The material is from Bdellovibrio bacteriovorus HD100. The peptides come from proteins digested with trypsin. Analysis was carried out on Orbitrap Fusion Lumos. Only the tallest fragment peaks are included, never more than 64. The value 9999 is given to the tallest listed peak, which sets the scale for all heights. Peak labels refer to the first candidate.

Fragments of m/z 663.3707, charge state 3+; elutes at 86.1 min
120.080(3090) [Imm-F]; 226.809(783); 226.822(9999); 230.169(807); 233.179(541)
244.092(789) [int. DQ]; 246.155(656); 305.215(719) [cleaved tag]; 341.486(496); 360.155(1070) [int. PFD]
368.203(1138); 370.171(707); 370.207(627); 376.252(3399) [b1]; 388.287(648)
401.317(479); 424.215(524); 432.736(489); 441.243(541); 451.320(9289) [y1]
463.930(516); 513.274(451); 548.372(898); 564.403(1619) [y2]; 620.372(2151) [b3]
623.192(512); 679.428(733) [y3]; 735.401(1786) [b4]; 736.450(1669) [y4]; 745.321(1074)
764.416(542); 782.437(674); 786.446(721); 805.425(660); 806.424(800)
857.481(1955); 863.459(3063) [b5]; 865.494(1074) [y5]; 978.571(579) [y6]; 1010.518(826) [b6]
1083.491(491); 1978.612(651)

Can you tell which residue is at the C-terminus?
The residue is lysine (K).

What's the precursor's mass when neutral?
Evaluating 3 × (m/z − 1.00728) gives 1987.090 Da.

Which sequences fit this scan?
[TMTpro]-APFDQFLEGDIK[TMTpro] (99%)